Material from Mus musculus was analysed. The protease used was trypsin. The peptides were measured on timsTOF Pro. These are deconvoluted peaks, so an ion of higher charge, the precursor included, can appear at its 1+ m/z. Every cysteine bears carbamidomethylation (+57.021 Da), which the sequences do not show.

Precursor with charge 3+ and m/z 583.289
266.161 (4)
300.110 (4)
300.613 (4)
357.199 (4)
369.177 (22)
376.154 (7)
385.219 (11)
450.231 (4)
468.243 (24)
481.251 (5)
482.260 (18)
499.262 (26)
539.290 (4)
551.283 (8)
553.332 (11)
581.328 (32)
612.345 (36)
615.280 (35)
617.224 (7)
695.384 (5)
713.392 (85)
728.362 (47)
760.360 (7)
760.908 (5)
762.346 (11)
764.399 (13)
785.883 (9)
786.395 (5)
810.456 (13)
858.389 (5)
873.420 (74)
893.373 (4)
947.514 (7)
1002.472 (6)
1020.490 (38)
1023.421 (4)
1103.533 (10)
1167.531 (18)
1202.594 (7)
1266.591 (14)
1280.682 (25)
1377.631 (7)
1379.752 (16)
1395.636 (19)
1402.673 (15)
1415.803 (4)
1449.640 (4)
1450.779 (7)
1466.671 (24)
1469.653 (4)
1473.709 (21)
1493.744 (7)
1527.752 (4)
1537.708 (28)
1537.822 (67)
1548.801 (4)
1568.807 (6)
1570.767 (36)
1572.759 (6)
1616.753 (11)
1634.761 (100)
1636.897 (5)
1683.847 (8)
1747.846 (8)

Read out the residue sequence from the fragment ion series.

The precursor sits at m/z 583.289 with charge 3+, so the neutral mass is 1746.845 Da.

y fragments, read from the C-terminus, starting with one water and one proton (19.018):
y(n) 385.219: +366.201 = an open gap
y(n) 499.262: +114.043 = N
y(n) 612.345: +113.083 = L/I
y(n) 713.392: +101.047 = T
y(n) 873.420: +160.028 = C(+57.02)
y(n) 1020.490: +147.070 = F
y(n) 1167.531: +147.041 = M(+15.99)
y(n) 1266.591: +99.060 = V
y(n) 1395.636: +129.045 = E
y(n) 1466.671: +71.035 = A
y(n) 1537.708: +71.037 = A
y(n) 1634.761: +97.053 = P
From: last y ion; to: whole peptide (MH+); difference: 113.09 = L/I

b ions read from the N-terminal end; the starting point is a proton (1.007):
b(n) 482.260: +481.253 = an open gap
b(n) 581.328: +99.068 = V
b(n) 728.362: +147.034 = M(+15.99)

Partial sequence: LPAAEVM(+15.99)FCTLN[gap 366.201]. Mass does not tell L from I, so L stands for either.

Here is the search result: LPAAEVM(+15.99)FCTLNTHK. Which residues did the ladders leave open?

THK accounts for the 366.201 gap (calc. 366.202).
The whole peptide comes to 1746.843 Da, against 1746.845 measured.

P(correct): 99%
Peak assignments:
y3	385.22
y4	499.26
y5	612.35
y6	713.39
y6++	357.20
y7	873.42
y8	1020.49
y9	1167.53
y10	1266.59
y11	1395.64
y12	1466.67
y13	1537.71
y14	1634.76
b5	482.26
b6	581.33
b7	728.36
y2-H2O	266.16
y4-H2O	481.25
y6-H2O	695.38
y8-H2O	1002.47
y9-CH4SO	1103.53
y10-CH4SO	1202.59
y11-H2O	1377.63
y12-CH4SO	1402.67
y12-NH3	1449.64
y13-CH4SO	1473.71
y13-H2O++	760.36
y14-CH4SO	1570.77
y14-H2O	1616.75
a6	553.33
parent	1747.85
int PAAE	369.18
int EVM(+15.99)	376.15
int PAAEV	468.24
int PAAEVM(+15.99)	615.28